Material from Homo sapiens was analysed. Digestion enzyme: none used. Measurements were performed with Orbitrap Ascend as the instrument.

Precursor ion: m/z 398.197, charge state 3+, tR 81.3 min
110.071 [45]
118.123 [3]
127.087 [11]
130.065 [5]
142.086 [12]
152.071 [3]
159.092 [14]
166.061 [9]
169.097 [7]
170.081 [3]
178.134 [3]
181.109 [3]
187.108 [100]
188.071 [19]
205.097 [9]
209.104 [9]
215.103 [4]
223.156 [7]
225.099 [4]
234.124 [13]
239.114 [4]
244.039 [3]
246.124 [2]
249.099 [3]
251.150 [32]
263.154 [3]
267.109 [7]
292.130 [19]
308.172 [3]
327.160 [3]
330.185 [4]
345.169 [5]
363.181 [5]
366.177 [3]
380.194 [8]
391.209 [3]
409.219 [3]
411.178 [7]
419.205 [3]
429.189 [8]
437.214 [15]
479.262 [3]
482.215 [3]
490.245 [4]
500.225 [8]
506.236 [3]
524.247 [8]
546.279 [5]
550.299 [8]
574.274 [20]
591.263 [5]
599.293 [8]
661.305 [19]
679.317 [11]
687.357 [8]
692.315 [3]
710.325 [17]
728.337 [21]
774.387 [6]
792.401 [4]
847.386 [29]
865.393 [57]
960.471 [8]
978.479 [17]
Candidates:
1. DVIHEVAHSW - 99%
PTMs: none
Chemical formula: C54H77N15O16
Intensity explained: 68%
Protein match: Aminopeptidase RNPEPL1 (RNPEPL1, Q9HAU8)
Species: Homo sapiens
Residues the ladder does not order: D1-V2
What each peak is: 205.10 (y1); 292.13 (y2); 429.19 (y3); 500.23 (y4); 599.29 (y5); 728.34 (y6); 865.39 (y7); 978.48 (y8); 215.10 (b2); 411.18 (y3-H2O); 482.22 (y4-H2O); 710.33 (y6-H2O); 847.39 (y7-H2O); 960.47 (y8-H2O); 187.11 (a2); 181.11 (internal AH-CO); 209.10 (internal AH); 223.16 (internal IH-CO); 225.10 (internal HS); 239.11 (internal HE-CO); 249.10 (internal HE-H2O); 251.15 (internal IH); 267.11 (internal HE); 308.17 (internal VAH); 366.18 (internal HEV); 380.19 (internal IHE); 437.21 (internal HEVA); 479.26 (internal VIHE); 110.07 (immonium H); 159.09 (immonium W)